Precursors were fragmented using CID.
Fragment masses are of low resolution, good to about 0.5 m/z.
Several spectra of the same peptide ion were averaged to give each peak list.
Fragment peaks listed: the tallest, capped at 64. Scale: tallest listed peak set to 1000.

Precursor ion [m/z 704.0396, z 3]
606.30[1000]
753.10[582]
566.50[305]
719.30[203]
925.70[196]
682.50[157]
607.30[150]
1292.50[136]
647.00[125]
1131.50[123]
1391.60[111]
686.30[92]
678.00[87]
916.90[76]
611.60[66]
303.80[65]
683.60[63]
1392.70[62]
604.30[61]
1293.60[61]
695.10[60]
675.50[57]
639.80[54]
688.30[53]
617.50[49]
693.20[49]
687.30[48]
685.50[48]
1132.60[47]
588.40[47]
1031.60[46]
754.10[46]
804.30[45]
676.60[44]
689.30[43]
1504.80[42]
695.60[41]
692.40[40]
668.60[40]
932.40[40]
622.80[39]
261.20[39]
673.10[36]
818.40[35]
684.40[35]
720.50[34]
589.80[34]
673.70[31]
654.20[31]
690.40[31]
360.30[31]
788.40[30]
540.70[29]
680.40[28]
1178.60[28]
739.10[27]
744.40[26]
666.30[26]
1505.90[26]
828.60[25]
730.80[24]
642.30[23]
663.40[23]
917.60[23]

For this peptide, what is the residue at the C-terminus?
K = lysine.

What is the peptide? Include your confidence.
IFPFVAENIFNVLPTTC[Carbamidomethyl]K
Chance of being right: 99%

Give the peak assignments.
261.20: b2, 360.30: y6++, 589.80: b10++, 604.30: b5, 606.30: y5, 607.30: y5 isotope, 647.00: b11++, 675.50: b6, 719.30: y6, 753.10: b13++, 804.30: b7, 818.40: y7, 925.70: y16++, 932.40: y8, 1031.60: b9, 1178.60: b10, 1292.50: b11, 1293.60: b11 isotope, 1391.60: b12, 1392.70: b12 isotope, 1504.80: b13, 1505.90: b13 isotope